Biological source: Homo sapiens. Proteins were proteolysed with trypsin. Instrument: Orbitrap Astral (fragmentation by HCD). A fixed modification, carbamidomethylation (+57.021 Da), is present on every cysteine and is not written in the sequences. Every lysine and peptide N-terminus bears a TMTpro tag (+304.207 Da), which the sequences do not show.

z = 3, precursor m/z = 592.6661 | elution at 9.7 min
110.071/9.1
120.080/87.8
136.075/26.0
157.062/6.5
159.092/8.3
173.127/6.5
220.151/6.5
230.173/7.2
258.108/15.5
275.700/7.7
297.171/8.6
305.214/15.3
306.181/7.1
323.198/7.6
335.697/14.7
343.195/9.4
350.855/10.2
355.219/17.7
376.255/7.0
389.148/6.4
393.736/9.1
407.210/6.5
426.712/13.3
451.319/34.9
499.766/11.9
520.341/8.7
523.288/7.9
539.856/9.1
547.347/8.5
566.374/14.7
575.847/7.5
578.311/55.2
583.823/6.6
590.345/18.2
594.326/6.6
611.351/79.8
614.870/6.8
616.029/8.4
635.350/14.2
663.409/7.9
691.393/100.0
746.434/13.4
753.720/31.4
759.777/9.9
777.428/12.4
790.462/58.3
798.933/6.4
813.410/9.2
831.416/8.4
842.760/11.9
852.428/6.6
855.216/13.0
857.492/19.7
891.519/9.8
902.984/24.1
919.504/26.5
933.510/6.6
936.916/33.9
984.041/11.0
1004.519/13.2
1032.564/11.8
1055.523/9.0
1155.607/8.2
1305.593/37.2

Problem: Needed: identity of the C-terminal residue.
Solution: Lysine [K].

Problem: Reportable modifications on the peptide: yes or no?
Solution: No, nothing to report.

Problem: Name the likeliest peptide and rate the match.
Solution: TGDIVEFVCK
Match confidence: 0.99

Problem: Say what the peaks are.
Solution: imm(F) = 120.080, cleaved tag = 305.214, y2²⁺ = 306.181, y1 = 451.319, b3 = 578.311, y2-NH3 = 594.326, y2 = 611.351, b4 = 691.393, b5 = 790.462, y4 = 857.492, b6 = 919.504

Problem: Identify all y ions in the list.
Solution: y1, y2 and y4.

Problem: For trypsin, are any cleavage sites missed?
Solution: No missed sites.